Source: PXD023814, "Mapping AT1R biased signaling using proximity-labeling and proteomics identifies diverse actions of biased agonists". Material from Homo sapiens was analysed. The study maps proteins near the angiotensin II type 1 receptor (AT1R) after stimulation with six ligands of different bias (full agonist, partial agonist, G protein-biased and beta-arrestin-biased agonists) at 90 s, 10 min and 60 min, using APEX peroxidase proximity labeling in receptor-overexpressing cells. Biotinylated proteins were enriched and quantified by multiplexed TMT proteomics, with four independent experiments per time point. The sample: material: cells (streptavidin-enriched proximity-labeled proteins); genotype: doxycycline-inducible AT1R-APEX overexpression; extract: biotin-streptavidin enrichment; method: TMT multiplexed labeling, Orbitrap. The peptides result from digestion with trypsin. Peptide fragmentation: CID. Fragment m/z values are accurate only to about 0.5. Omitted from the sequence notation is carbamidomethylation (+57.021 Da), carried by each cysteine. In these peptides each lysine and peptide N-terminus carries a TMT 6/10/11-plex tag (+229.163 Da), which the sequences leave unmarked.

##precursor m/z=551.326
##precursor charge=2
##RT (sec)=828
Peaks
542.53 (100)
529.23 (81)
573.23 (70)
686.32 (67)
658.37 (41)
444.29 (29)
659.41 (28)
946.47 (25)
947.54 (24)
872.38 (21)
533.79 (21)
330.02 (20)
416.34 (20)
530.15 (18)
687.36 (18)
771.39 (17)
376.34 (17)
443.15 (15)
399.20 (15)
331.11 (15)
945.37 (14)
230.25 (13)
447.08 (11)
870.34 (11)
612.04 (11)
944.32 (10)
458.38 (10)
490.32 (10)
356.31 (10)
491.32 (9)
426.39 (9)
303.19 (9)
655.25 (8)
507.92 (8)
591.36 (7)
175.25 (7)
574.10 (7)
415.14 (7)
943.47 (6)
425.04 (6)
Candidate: TIELPSGR
Estimated probability: 99%
Calculated mass: 1100.6393 Da | Backbone bonds with an ion: 6 of 7 | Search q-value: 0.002 | Source protein: Zinc finger protein 185 (ZNF185, O15231) | Residues: 52-59 | Precursor neutral mass: 1100.637 Da
Annotated peaks: {"y1+": 175.25, "a1+": 303.19, "b1+": 331.11, "a2+ or y4+": 416.34, "b2+": 444.29, "y5+": 529.23, "y5+ isotope": 530.15, "precursor-H2O++": 542.53, "b3+": 573.23, "b3+ isotope": 574.10, "y6+": 658.37, "b4+": 686.32, "b4+ isotope": 687.36, "y7+": 771.39, "b6+": 870.34}